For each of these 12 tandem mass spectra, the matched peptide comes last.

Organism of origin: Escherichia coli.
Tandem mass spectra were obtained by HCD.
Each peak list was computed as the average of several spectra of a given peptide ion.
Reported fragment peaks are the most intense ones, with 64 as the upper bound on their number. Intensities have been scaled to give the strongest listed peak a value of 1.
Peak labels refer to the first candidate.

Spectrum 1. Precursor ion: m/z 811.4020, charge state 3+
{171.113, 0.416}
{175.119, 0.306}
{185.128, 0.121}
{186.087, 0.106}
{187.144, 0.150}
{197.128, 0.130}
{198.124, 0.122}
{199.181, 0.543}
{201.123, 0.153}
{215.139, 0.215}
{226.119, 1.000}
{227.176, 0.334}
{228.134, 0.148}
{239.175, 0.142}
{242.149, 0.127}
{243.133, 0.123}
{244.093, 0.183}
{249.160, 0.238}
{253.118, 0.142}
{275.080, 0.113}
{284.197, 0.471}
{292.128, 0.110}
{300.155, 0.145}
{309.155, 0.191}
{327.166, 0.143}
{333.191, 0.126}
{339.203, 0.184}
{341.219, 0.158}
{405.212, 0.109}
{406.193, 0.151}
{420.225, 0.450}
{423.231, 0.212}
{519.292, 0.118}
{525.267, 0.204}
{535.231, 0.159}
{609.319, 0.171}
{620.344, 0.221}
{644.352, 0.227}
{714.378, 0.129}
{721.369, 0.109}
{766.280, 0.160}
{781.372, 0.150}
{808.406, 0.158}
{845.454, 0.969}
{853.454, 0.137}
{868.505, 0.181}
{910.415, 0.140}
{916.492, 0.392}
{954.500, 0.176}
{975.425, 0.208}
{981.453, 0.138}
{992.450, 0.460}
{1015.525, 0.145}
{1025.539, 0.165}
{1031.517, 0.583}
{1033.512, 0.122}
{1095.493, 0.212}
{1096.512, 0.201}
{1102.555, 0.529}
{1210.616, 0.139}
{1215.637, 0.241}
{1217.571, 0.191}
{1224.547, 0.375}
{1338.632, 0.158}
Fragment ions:
333.191  y2 +WK
420.225  y3 +S
519.292  y4 +V
620.344  y5 +T
845.454  y7 +PQ
423.231  y7++
916.492  y8 +A
1031.517  y9 +D
1102.555  y10 +A
1215.637  y11 +L
227.176  b2 +LI
341.219  b3 +N
992.450  b8
1217.571  b10 +PQ
975.425  b8-NH3
199.181  a2
300.155  int. LAD
309.155  int. PQT-H2O
327.166  int. PQT
339.203  int. PQL
525.267  int. PQLAD
Possible identities:
  LINC(cam)TFNEPQLADAPQTVSWK (firm)
Modified residues: carbamidomethylation on C4; Calculated mass: 2431.1842 Da; Intensity explained: 44%

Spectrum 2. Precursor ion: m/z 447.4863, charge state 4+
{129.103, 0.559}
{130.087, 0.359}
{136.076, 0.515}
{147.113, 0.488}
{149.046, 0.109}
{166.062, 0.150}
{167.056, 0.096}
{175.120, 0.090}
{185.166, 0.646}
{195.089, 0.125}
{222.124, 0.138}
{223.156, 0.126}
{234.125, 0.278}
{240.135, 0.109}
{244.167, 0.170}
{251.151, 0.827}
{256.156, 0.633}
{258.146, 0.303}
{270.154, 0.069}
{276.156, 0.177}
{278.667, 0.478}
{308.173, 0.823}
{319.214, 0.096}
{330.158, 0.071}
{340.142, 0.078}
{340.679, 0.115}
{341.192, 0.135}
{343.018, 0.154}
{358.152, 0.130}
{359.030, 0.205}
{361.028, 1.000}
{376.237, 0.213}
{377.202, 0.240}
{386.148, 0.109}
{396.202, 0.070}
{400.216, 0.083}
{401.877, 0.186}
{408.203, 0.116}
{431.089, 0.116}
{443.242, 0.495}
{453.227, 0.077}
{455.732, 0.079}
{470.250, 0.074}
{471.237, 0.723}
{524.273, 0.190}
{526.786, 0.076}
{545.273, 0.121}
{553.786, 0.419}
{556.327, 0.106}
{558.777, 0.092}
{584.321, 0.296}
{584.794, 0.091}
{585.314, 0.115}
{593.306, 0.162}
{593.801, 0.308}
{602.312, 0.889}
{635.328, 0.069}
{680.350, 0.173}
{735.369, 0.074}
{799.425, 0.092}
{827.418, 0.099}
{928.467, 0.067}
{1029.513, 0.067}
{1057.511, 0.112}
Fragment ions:
147.113  y1 +K
276.156  y2 +E
377.202  y3 +T
524.273  y4 +F
735.369  y6 +PN
553.786  y9++ +SRQ
602.312  y10++ +P
401.877  y10+++
251.151  b2 +LH
308.173  b3 +G
471.237  b4 +Y
584.321  b5 +L
341.192  b6++ +P
526.786  b9++ +SRQ
129.103  y1-H2O
130.087  y1-NH3
258.146  y2-H2O
545.273  y9-NH3++
593.306  y10-H2O++
593.801  y10-NH3++
453.227  b4-H2O
223.156  a2
443.242  a4
556.327  a5
195.089  int. HG
358.152  int. HGY
680.350  int. PSRQPN
136.076  imm Y
585.314  b5 isotope
Possible identities:
  LHGYLPSRQPNFTEK (firm)
Modified residues: none; Calculated mass: 1785.9162 Da; Intensity explained: 60%

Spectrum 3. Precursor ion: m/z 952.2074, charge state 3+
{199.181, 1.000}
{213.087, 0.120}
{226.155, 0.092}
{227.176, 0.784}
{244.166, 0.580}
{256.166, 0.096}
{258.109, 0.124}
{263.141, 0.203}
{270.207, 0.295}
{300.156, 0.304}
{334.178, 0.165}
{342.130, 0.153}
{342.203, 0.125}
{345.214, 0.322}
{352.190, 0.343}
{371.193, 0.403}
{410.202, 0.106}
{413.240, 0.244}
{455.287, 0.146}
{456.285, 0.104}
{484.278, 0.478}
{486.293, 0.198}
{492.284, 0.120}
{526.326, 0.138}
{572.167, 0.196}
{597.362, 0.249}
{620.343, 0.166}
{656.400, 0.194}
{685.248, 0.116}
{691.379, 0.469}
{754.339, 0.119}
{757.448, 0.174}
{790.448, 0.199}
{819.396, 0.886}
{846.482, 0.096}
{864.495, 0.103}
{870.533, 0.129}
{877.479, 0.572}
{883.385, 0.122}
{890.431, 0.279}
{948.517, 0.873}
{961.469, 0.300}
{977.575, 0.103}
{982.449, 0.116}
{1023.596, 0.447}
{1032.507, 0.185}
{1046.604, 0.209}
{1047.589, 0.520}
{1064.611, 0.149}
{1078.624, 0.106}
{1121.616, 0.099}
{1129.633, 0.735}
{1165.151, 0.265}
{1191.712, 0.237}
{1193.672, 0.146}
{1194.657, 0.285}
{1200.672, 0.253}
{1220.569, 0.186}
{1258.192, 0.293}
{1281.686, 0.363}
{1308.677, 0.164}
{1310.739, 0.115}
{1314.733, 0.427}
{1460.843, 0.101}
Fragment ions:
244.166  y2 +PK
345.214  y3 +T
492.284  y4 +F
620.343  y5 +Q
691.379  y6 +A
790.448  y7 +V
877.479  y8 +S
948.517  y9 +A
1047.589  y10 +V
1194.657  y11 +F
1281.686  y12 +S
1023.596  y19++
1129.633  y21++ +PD
1165.151  y22++ +A
1200.672  y23++ +A
1258.192  y24++ +D
1314.733  y25++ +L
227.176  b2 +LI
455.287  b4 +LD
526.326  b5 +A
597.362  b6 +A
1078.624  b10
1191.712  b11 +I
1460.843  b14 +PAT
226.155  y2-H2O
199.181  a2
213.087  int. PD
258.109  int. DAA
300.156  int. LDA
334.178  int. SFV
342.203  int. ILD
371.193  int. LDAA
413.240  int. ILDA
Possible identities:
  LILDAAPDLRIPATISFVASVAQFTPK (firm)
Modified residues: none; Calculated mass: 2853.6004 Da; Intensity explained: 65%

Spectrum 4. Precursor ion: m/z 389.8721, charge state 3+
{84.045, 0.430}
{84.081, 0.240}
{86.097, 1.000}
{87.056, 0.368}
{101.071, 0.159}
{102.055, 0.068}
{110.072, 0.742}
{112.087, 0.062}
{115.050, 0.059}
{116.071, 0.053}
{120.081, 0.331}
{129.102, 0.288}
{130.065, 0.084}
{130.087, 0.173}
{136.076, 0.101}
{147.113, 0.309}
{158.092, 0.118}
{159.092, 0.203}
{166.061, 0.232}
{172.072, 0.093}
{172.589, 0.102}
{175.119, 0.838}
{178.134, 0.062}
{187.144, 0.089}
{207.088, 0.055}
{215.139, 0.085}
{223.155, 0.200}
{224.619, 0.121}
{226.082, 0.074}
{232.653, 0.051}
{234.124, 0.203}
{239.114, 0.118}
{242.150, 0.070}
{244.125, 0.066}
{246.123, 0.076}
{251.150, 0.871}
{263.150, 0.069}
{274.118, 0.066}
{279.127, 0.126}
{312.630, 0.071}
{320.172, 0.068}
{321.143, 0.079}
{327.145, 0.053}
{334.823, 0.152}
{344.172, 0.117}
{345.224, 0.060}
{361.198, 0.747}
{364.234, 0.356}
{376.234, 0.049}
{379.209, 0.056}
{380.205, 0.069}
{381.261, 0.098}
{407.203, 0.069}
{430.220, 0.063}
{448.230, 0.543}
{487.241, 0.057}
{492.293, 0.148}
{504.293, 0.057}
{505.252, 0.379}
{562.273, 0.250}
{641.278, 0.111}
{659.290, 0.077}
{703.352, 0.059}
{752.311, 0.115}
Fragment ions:
175.119  y1 +R
361.198  y2 +W
448.230  y3 +S
224.619  y3++
505.252  y4 +G
562.273  y5 +G
251.150  b2 +LH
364.234  b3 +L
492.293  b4 +Q
158.092  y1-NH3
344.172  y2-NH3
172.589  y2-NH3++
430.220  y3-H2O
487.241  y4-H2O
244.125  y4-H2O++
659.290  y6-NH3
703.352  b7-NH3
223.155  a2
115.050  int. GG
172.072  int. NG
242.150  int. LQ
246.123  int. SW-CO
274.118  int. SW
379.209  int. HLQ
84.045  imm Q-NH3
86.097  imm L/I
87.056  imm N
101.071  imm Q
110.072  imm H
112.087  imm R-NH3
159.092  imm W
Possible identities:
  LHLQNGGSWR (firm)
Modified residues: none; Calculated mass: 1166.5945 Da; Intensity explained: 69%

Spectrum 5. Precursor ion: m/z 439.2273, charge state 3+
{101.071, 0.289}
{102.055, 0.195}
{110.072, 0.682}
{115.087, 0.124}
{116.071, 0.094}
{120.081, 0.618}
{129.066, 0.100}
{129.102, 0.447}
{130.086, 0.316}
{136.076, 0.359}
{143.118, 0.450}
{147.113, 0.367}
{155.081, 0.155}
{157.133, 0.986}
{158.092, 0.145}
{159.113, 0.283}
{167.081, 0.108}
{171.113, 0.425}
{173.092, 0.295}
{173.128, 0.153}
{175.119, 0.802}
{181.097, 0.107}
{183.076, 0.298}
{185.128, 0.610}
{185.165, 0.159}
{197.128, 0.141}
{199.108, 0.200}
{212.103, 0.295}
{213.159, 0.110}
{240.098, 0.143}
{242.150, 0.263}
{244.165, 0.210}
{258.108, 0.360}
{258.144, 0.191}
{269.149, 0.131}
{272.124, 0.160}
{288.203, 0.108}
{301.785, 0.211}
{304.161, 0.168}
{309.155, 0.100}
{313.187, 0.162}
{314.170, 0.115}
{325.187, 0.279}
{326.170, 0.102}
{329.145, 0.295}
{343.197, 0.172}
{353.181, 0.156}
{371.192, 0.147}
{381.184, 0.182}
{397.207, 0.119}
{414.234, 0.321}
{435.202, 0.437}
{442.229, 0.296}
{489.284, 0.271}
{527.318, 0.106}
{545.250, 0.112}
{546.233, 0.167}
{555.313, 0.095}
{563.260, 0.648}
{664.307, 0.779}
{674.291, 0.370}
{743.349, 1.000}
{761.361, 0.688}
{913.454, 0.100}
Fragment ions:
175.119  y1 +R
304.161  y2 +E
435.202  y3 +M
563.260  y4 +Q
664.307  y5 +T
761.361  y6 +P
381.184  y6++
185.128  b2 +LA
314.170  b3 +E
442.229  b5 +AG
555.313  b6 +I
158.092  y1-NH3
545.250  y4-H2O
546.233  y4-NH3
743.349  y6-H2O
913.454  y8-H2O
157.133  a2
414.234  a5
527.318  a6
240.098  int. EAG-H2O
242.150  int. AGI
258.108  int. EAG
272.124  int. AEA
329.145  int. AEAG
371.192  int. EAGI
101.071  imm Q
102.055  imm E
Possible identities:
  LAEAGIPTQMER (firm)
Modified residues: none; Calculated mass: 1314.6602 Da; Intensity explained: 52%

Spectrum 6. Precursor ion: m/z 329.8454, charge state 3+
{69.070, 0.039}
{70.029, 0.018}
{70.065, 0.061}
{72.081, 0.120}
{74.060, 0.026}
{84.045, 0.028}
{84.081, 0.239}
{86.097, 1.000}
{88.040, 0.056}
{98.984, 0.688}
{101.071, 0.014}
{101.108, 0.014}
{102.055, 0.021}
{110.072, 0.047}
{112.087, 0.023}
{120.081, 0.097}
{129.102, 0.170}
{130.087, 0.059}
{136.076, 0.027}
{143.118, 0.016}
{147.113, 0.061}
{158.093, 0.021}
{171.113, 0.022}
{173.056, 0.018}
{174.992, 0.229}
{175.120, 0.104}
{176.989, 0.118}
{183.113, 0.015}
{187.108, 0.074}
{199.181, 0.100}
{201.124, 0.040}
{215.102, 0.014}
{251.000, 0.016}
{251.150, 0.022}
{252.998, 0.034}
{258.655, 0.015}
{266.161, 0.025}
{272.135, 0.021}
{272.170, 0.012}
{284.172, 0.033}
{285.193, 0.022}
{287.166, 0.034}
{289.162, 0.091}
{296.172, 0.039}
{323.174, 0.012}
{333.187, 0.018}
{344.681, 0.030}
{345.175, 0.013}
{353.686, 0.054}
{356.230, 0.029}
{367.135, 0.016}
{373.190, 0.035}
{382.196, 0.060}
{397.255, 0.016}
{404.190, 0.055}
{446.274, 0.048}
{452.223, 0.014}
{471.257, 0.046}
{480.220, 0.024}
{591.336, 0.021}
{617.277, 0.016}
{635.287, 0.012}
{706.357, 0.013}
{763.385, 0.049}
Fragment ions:
175.120  y1 +R
289.162  y2 +N
404.190  y3 +D
285.193  b3 +KGV
356.230  b4 +A
471.257  b5 +D
158.093  y1-NH3
272.135  y2-NH3
101.108  a1
72.081  imm V
84.081  imm K-NH3
86.097  imm L/I
88.040  imm D
112.087  imm R-NH3
Possible identities:
  KGVADLDNR (firm)
Modified residues: none; Calculated mass: 986.5145 Da; Intensity explained: 41%

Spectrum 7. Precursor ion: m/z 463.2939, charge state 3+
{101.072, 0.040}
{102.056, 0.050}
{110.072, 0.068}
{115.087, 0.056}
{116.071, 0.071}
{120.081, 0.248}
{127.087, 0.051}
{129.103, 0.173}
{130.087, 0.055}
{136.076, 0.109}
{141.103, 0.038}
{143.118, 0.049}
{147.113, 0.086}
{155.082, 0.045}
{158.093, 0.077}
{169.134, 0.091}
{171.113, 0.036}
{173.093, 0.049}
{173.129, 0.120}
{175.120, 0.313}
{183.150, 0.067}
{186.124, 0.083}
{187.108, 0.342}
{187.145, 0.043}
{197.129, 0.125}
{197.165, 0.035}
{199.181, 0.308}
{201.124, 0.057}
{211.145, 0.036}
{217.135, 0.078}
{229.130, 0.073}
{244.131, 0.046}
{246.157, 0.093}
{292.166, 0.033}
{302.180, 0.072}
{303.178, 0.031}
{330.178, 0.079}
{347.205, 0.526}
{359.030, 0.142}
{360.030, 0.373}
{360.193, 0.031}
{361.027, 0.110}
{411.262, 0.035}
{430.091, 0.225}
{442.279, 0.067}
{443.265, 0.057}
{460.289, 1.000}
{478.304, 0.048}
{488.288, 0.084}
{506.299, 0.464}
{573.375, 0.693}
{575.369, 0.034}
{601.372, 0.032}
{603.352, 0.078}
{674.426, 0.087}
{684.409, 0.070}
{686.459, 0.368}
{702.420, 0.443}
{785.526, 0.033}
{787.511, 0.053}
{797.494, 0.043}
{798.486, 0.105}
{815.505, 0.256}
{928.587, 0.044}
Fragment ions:
175.120  y1 +R
246.157  y2 +A
347.205  y3 +T
460.289  y4 +L
573.375  y5 +I
686.459  y6 +L
785.526  y7 +V
292.166  b2 +KY
506.299  b4 +TL
603.352  b5 +P
302.180  b5++
702.420  b6 +V
815.505  b7 +L
928.587  b8 +I
158.093  y1-NH3
229.130  y2-NH3
330.178  y3-NH3
442.279  y4-H2O
443.265  y4-NH3
488.288  b4-H2O
684.409  b6-H2O
797.494  b7-H2O
798.486  b7-NH3
478.304  a4
674.426  a6
787.511  a7
155.082  int. TA-H2O
169.134  int. PV-CO
173.093  int. TA
183.150  int. LP-CO
197.129  int. PV
211.145  int. LP
411.262  int. TLPV
136.076  imm Y
Possible identities:
  KYTLPVLILTAR (firm)
Modified residues: none; Calculated mass: 1386.8599 Da; Intensity explained: 65%

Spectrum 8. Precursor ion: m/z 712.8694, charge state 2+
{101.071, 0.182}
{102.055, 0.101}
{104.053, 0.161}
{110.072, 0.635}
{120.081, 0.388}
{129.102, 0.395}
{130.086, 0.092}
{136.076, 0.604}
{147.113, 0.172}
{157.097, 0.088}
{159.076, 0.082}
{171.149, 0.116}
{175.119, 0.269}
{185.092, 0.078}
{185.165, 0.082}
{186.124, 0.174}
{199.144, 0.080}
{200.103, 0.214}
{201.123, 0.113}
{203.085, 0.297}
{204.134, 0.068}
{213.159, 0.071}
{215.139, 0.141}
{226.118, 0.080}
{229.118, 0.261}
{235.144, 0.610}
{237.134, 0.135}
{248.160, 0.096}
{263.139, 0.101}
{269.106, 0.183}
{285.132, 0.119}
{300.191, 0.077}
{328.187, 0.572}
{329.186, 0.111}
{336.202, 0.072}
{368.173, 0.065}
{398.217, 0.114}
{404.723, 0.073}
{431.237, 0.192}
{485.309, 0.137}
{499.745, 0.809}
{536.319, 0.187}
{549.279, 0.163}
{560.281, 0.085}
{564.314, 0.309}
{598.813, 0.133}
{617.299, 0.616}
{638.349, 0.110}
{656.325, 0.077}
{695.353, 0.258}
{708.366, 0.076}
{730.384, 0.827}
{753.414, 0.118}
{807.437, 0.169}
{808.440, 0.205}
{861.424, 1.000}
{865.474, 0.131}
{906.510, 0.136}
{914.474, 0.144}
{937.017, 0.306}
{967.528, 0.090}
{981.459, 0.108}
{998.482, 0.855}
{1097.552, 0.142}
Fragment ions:
175.119  y1 +R
431.237  y5
560.281  y6 +E
617.299  y7 +G
730.384  y8 +L
861.424  y9 +M
998.482  y10 +H
499.745  y10++
1097.552  y11 +V
549.279  y11++
598.813  y12++ +V
656.325  y13++ +D
229.118  b2 +LD
328.187  b3 +V
564.314  b5 +VH
695.353  b6 +M
808.440  b7 +L
404.723  b7++
981.459  y10-NH3
201.123  a2
300.191  a3
536.319  a5
171.149  int. VV-CO
199.144  int. VV
237.134  int. VH
269.106  int. HM
336.202  int. VVH
368.173  int. VHM
102.055  imm E
104.053  imm M
110.072  imm H
329.186  b3 isotope
Possible identities:
  LDVVHMLGEAGGAR (firm)
Modified residues: none; Calculated mass: 1423.7242 Da; Intensity explained: 61%

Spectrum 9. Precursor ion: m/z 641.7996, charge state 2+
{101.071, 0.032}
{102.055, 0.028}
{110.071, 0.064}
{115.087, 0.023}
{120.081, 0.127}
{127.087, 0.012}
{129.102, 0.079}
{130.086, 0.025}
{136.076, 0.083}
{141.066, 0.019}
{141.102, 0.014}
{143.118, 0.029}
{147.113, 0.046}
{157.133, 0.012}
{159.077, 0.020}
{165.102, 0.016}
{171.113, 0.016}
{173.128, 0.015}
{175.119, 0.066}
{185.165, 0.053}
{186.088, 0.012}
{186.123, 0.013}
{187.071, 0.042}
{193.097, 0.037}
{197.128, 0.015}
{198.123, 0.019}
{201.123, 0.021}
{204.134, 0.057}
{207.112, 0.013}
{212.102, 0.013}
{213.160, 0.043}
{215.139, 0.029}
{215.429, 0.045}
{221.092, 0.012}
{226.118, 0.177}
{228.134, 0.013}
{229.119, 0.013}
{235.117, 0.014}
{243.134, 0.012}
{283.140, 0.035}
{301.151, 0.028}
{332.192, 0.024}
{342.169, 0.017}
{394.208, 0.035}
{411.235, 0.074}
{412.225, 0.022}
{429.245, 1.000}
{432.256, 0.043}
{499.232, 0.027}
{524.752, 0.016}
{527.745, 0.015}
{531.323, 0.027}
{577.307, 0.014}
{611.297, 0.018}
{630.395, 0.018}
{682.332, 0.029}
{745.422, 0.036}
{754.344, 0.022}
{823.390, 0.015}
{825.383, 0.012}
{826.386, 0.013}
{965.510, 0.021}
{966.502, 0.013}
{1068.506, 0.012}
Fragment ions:
175.119  y1 +R
611.297  y4 +YC(cam)I
682.332  y5 +A
499.232  y8++ +PAM(ox)
527.745  y9++ +G
229.119  b2 +LD
201.123  a2
136.076  imm Y
Possible identities:
  LDGPAM(ox)AYC(cam)IR (good)
Modified residues: oxidation on M6 and carbamidomethylation on C9; Calculated mass: 1281.5846 Da; Intensity explained: 9%

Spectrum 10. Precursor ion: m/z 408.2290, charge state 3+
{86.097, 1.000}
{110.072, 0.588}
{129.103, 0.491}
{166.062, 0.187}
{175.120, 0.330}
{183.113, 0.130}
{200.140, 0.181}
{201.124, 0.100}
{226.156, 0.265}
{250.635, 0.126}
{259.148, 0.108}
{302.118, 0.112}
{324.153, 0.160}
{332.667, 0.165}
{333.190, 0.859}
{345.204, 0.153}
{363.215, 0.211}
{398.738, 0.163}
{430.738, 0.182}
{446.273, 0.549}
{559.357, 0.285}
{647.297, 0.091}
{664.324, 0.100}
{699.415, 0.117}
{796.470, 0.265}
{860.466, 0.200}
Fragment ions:
175.120  y1 +R
333.190  y3 +SA
446.273  y4 +L
559.357  y5 +L
860.466  y8 +PGM(ox)
430.738  y8++
226.156  b2 +KP
363.215  b3 +H
259.148  b5++ +PG
664.324  b6 +M(ox)
332.667  b6++
699.415  y7-CH4SO
796.470  y8-CH4SO
398.738  y8-CH4SO++
345.204  b3-H2O
250.635  b5-NH3++
647.297  b6-NH3
324.153  b6-NH3++
183.113  int. LS-H2O
201.124  int. LS
302.118  int. PGM(ox)
86.097  imm L/I
110.072  imm H
Possible identities:
  KPHPGM(ox)LLSAR (firm)
Modified residues: oxidation on M6; Calculated mass: 1221.6652 Da; Intensity explained: 88%

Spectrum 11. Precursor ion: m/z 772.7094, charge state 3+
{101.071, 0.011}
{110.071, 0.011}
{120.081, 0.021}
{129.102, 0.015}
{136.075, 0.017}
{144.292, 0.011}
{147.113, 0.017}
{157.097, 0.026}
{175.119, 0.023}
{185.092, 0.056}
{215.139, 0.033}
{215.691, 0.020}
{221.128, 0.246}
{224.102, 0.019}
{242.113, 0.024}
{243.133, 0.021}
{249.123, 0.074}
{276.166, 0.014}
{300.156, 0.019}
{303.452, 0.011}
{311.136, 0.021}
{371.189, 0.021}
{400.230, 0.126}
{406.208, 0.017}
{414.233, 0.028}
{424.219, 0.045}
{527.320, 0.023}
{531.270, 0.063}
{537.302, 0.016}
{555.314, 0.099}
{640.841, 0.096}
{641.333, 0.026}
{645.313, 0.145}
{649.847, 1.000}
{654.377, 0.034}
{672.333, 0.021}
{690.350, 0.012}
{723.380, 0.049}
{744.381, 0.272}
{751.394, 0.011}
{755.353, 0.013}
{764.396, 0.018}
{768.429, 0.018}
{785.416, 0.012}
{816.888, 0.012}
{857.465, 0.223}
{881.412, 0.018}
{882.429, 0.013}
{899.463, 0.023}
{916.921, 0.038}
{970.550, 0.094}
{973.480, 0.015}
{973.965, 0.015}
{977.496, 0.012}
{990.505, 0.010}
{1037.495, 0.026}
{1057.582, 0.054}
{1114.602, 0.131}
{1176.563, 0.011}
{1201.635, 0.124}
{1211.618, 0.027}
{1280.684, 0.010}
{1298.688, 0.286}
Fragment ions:
147.113  y1 +K
990.505  y9
1176.563  y11 +GE
816.888  y15++
881.412  y16++ +E
916.921  y17++ +A
973.480  y18++ +I
1037.495  y20++ +GA
243.133  b2 +LE
300.156  b3 +G
371.189  b4 +A
555.314  b6 +IA
129.102  y1-H2O
537.302  b6-H2O
215.139  a2
527.320  a6
101.071  imm Q
Possible identities:
  LEGAIAEAEQQGEAALNDAKC(cam)K (good)
Modified residues: carbamidomethylation on C21; Calculated mass: 2315.1063 Da; Intensity explained: 10%

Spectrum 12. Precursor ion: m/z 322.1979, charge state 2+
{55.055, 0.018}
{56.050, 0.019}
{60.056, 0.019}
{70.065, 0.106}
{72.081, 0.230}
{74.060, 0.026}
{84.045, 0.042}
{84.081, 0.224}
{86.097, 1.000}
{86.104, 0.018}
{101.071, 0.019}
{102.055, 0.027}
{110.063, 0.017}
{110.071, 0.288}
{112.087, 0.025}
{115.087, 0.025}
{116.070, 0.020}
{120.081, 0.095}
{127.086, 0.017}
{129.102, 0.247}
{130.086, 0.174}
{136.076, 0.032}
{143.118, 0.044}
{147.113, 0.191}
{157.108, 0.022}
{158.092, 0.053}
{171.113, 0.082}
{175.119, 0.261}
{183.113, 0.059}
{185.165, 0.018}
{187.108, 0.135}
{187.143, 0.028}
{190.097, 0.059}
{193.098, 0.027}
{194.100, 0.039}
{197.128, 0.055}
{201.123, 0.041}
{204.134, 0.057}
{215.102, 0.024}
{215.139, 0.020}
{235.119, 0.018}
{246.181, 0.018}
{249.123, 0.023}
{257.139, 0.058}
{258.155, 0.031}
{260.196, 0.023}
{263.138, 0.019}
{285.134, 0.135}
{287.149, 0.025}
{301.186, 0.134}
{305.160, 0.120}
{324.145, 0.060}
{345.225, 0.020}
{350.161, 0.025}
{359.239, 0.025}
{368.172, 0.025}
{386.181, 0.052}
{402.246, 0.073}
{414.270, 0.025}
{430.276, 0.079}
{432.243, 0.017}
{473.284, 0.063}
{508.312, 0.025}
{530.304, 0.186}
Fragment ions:
175.119  y1 +R
345.225  y3 +GI
402.246  y4 +G
473.284  y5 +A
530.304  y6 +G
171.113  b2 +LG
157.108  y1-H2O
158.092  y1-NH3
143.118  a2
86.097  imm L/I
112.087  imm R-NH3
Possible identities:
  LGAGGIR (firm)
Modified residues: none; Calculated mass: 642.3813 Da; Intensity explained: 35%